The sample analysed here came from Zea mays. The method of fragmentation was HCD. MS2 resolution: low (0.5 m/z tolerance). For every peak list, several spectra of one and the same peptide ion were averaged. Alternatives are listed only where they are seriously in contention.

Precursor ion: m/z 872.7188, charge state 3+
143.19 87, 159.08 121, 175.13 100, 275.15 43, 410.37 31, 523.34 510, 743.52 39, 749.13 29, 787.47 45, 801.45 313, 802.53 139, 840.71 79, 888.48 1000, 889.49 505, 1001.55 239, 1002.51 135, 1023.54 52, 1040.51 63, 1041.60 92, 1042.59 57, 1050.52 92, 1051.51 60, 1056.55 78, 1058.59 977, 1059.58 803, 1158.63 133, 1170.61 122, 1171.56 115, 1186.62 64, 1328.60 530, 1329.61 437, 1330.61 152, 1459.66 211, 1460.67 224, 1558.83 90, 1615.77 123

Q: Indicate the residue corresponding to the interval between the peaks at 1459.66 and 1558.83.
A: Subtraction gives 99.17, which matches the residue mass of valine (V) (99.07).

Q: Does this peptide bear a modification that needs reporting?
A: None.

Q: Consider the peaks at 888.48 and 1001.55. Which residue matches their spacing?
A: The gap amounts to 113.07; the matching residue is leucine or isoleucine (L/I) at residue mass 113.08.

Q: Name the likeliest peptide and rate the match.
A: SADFQERESYDMVGISYDNHPR
Chance of being right: 99%

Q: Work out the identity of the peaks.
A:
m/z 175.13: y_1
m/z 523.34: y_4
m/z 801.45: y_6
m/z 888.48: y_7
m/z 1001.55: y_8
m/z 1058.59: y_9
m/z 159.08: b_2
m/z 275.15: b_5 2+
m/z 1050.52: b_9
m/z 1328.60: b_11
m/z 1459.66: b_12
m/z 1558.83: b_13
m/z 1615.77: b_14
m/z 1040.51: y_9-H2O
m/z 1041.60: y_9-NH3
m/z 802.53: y_6 isotope
m/z 889.49: y_7 isotope
m/z 1002.51: y_8 isotope
m/z 1042.59: y_9-NH3 isotope
m/z 1051.51: b_9 isotope
m/z 1059.58: y_9 isotope
m/z 1329.61: b_11 isotope
m/z 1460.67: b_12 isotope

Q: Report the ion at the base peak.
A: The identity of the m/z 888.48 peak is y_7: the last 7 residues (SYDNHPR), charge 1+.